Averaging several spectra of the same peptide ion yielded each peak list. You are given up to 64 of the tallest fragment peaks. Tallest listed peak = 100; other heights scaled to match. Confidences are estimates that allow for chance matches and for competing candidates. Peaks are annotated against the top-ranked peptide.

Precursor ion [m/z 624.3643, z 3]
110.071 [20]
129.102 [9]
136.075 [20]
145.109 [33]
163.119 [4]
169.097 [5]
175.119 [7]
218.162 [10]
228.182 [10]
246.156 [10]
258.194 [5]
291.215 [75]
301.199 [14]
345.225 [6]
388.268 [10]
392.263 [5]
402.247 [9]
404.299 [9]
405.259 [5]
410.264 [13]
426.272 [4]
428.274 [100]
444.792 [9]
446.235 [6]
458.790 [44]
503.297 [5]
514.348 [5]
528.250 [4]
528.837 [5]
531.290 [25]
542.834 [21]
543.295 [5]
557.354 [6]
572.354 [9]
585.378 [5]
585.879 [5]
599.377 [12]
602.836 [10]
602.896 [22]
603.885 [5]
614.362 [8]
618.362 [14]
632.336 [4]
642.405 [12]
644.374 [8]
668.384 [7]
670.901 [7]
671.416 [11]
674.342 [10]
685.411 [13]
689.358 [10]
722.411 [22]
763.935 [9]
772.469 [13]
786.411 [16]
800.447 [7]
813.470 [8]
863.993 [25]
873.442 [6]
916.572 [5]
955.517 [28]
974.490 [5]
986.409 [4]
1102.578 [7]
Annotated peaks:
mz,ion
291.22,y(1)
428.27,y(2)
674.34,y(4)
955.52,y(7)
614.36,y(8)^2
670.90,y(9)^2
763.94,y(11)^2
813.47,y(12)^2
246.16,b(1)
345.23,b(2)
402.25,b(3)
531.29,b(4)
644.37,b(5)
916.57,b(6)
458.79,b(6)^2
542.83,b(8)^2
599.38,b(9)^2
722.41,b(11)^2
410.26,y(2)-H2O
218.16,a(1)
503.30,a(4)
618.36,parent-H2O^3
169.10,internal-PA
528.25,internal-PALMD
572.35,internal-GEIK(+144.10)
110.07,immonium H
145.11,intact tag
Call: (+144.10)-TVGEIK(+144.10)PALMDHK(+144.10), confident
Intensity explained: 62%
Cleavages seen: 10 of 12

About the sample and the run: Sample organism: Plasmodium falciparum. These are HCD spectra.